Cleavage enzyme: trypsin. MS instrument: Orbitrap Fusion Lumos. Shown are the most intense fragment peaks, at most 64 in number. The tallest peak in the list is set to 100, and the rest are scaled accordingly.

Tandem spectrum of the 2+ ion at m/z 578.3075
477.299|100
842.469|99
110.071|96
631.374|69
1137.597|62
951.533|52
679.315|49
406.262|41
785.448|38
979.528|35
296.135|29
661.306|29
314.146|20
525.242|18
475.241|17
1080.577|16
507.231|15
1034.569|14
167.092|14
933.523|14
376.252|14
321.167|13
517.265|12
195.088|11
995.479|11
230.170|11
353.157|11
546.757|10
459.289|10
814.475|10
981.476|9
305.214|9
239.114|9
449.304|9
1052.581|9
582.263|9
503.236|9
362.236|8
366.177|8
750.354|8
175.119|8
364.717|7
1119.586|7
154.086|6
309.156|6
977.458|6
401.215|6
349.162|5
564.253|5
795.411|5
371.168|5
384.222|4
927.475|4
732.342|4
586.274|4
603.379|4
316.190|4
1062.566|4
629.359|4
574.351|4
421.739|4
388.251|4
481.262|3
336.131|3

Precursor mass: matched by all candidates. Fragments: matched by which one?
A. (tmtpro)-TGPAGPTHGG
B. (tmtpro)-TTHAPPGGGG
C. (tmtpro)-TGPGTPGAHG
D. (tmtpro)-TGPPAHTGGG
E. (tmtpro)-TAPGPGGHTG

The answer is E. Number of matched b and y ions: 7 for A, 3 for B, 3 for C, 3 for D and 14 for E.

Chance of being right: 99%
Ions assigned: 110.071 is imm(H), 167.092 is internal GH-CO, 195.088 is internal GH, 239.114 is internal HT, 296.135 is y3-H2O, 305.214 is whole tag, 309.156 is internal PGPG, 314.146 is y3, 349.162 is internal PGGH, 353.157 is y4-H2O, 366.177 is internal PGPGG, 371.168 is y4, 406.262 is b1, 449.304 is a2, 459.289 is b2-H2O, 477.299 is b2, 481.262 is b8-H2O²⁺, 503.236 is internal PGPGGH, 507.231 is y6-H2O, 525.242 is y6, 564.253 is y7-H2O, 574.351 is b3, 582.263 is y7, 603.379 is a4, 631.374 is b4, 661.306 is y8-H2O, 679.315 is y8, 732.342 is y9-H2O, 750.354 is y9, 785.448 is b6, 814.475 is a7, 842.469 is b7, 951.533 is a8, 979.528 is b8, 1052.581 is a9, 1062.566 is b9-H2O, 1080.577 is b9